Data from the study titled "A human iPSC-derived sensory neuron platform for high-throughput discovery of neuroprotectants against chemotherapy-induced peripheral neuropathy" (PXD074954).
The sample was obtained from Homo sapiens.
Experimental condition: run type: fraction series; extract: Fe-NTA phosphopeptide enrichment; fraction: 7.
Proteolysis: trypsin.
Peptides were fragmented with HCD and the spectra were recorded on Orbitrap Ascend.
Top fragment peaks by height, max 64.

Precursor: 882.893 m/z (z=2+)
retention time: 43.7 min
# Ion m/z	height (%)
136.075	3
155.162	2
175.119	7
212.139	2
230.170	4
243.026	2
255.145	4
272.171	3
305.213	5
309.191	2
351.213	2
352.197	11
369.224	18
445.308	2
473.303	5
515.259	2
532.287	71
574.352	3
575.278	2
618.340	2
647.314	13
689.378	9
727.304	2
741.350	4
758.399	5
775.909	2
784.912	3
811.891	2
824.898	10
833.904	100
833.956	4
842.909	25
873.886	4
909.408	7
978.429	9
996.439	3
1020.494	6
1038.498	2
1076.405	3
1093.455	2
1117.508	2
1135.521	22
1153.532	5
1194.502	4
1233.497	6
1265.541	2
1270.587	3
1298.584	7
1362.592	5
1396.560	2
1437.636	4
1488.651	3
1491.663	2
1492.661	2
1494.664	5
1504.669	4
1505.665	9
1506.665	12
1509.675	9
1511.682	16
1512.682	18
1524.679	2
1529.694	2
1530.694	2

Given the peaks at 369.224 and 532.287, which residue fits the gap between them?
Between the peaks lies a gap of 163.063, matching tyrosine (Y), for which the residue mass is 163.063.

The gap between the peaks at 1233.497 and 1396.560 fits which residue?
The gap amounts to 163.063; the matching residue is tyrosine (Y) at residue mass 163.063.

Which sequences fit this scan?
(tmtpro)-PATDS(ph)FDDYPPR
Confidence in the match: almost certain, 99%

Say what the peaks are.
136.075: immonium Y
175.119: y1+
255.145: y2-NH3+
272.171: y2+
305.213: whole tag
351.213: y3-H2O+
352.197: y3-NH3+
369.224: y3+
445.308: a2+
473.303: b2+
515.259: y4-NH3+
532.287: y4+
574.352: b3+
647.314: y5+
689.378: b4+
758.399: b5-H3PO4+
833.904: precursor-H3PO4++
873.886: precursor-H2O++
909.408: y7+
978.429: y8-H3PO4+
1020.494: b7-H3PO4+
1076.405: y8+
1093.455: y9-H3PO4+
1135.521: b8-H3PO4+
1194.502: y10-H3PO4+
1233.497: b8+
1265.541: y11-H3PO4+
1298.584: b9-H3PO4+
1396.560: b9+

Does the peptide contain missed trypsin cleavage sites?
No site was missed.

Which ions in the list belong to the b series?
b2, b3, b4, b8 and b9.

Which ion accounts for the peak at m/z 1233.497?
At m/z 1233.497: b8+, corresponding to the first 8 residues (PATDSFDD), charge 1+.